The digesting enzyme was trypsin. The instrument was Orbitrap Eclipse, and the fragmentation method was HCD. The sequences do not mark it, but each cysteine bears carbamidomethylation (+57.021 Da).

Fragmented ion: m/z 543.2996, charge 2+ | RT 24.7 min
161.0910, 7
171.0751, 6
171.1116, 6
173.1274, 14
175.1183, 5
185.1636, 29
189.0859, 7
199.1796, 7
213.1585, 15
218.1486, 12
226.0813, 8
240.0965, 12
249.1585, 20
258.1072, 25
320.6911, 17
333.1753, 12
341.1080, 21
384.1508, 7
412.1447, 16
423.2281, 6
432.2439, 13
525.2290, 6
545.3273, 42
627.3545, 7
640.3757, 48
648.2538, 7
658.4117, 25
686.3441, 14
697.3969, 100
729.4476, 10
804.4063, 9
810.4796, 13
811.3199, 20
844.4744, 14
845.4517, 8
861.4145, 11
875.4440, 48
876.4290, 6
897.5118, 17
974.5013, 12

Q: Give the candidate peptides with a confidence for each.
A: TSSIGPPSIAR - 99%

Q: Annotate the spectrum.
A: 175.1183 -> y1 | 640.3757 -> y6 | 320.6911 -> y6++ | 697.3969 -> y7 | 810.4796 -> y8 | 897.5118 -> y9 | 189.0859 -> b2 | 171.0751 -> b2-H2O | 258.1072 -> b3-H2O | 161.0910 -> a2

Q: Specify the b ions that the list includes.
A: b2.

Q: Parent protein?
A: Guanosine-diphosphatase (GDA1, P32621), residues 26 to 36.

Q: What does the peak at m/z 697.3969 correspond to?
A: For m/z 697.3969, the assignment is y7: the last 7 residues (GPPSIAR), charge 1+.

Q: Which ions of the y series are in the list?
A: y1, y6, y7, y8 and y9.